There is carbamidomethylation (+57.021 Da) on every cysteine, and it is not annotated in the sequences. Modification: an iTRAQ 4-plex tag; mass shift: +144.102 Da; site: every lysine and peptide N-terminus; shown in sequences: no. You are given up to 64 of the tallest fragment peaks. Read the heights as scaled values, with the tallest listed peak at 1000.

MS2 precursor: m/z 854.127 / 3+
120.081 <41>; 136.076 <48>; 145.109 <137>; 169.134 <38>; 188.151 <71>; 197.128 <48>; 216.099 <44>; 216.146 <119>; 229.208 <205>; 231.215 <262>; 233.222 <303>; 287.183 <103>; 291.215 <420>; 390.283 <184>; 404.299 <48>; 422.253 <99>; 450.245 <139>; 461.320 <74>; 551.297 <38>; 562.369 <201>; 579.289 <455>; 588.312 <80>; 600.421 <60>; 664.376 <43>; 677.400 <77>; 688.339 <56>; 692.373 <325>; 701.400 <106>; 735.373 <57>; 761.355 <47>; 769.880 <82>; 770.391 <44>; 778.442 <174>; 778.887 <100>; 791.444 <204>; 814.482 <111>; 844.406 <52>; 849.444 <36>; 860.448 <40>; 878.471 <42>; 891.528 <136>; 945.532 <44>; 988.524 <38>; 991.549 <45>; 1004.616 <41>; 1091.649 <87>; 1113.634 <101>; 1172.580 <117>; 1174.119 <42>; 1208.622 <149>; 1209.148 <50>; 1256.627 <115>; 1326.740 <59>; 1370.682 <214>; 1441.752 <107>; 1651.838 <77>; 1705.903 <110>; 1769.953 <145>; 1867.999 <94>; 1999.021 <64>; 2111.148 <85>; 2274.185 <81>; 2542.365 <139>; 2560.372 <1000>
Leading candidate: AAYEIVSQLDNVSILTDTAVK with a sodium ion in place of a proton (+21.982 Da); the site is not settled
Match confidence: very likely, 90%
Measured neutral mass: 2559.359 Da
Peak labels:
136.076 imm(Y)
145.109 whole tag
188.151 a1
216.099 internal SQ
216.146 b1
287.183 b2
291.215 y1
390.283 y2
422.253 a3
450.245 b3
461.320 y3
551.297 a4
562.369 y4
579.289 b4
664.376 a5
677.400 y5
692.373 b5
778.442 y6
791.444 b6
878.471 b7
891.528 y7
988.524 b8-H2O
991.549 y17^2
1004.616 y8
1091.649 y9
1256.627 b10
1370.682 b11
1441.752 y12
1651.838 b14-H2O
1769.953 y15
1999.021 b17
2111.148 y18
2274.185 y19
2560.372 prec

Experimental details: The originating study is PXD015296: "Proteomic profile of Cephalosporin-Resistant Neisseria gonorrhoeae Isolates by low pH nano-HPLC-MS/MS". The sample originates from Neisseria gonorrhoeae. The study compares the whole-cell proteomes of three extended-spectrum cephalosporin-resistant Neisseria gonorrhoeae clinical isolates with the susceptible reference strain ATCC 49226 to explore resistance mechanisms. All four strains were labelled with iTRAQ 4plex, mixed, and fractionated by high-pH reversed-phase chromatography before low-pH nano-LC-MS/MS. Recorded for this sample: material: cells; medium: GC agar; time: 20 h growth; extract: whole-cell lysate, tryptic peptides; itraq channels: reference strain ATCC 49226 (114) and three cephalosporin-resistant clinical isolates (115, 116, 117). Protease: trypsin. The experiment used Q Exactive as its mass spectrometer.